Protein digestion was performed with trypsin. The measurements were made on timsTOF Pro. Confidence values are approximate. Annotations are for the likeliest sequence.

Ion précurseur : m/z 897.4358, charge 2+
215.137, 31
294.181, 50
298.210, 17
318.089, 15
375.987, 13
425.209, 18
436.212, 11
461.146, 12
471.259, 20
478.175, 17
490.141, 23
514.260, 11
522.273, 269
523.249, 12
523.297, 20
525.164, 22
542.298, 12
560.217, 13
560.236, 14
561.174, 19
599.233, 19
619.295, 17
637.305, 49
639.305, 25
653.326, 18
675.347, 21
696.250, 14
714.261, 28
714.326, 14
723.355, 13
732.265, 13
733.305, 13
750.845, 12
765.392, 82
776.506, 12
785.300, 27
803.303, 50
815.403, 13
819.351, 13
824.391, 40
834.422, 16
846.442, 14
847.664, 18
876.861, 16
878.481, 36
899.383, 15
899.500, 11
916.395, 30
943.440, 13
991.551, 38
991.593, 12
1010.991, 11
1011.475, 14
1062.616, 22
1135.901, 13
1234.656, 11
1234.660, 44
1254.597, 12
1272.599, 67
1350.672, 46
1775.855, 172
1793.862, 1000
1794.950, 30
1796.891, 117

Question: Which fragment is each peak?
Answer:
- 294.181: y2 +FK
- 522.273: y4 +PM
- 637.305: y5 +D
- 765.392: y6 +K
- 878.481: y7 +I
- 991.551: y8 +L
- 1062.616: y9 +A
- 1234.656: y11 +GD
- 675.347: y12++ +D
- 560.217: b5
- 732.265: b7 +GD
- 803.303: b8 +A
- 916.395: b9 +L
- 1272.599: b12 +IKD
- 750.845: b14++ +PM
- 824.391: b15++ +F
- 619.295: y5-H2O
- 523.297: y9-NH3++
- 599.233: b6-H2O
- 714.261: b7-H2O
- 785.300: b8-H2O
- 1011.475: b10-H2O
- 1254.597: b12-H2O
- 215.137: a2
- 1793.862: parent
- 298.210: internal ALI

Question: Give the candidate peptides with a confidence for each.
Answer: ELSDDGDALIKDPMFK - 99%

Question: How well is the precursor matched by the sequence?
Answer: Referenced to the computed m/z of 897.4349, the error is +1.0 ppm.

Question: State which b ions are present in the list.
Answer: b5, b7, b8, b9, b12, b14 and b15.

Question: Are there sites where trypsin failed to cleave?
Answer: 1, after K11.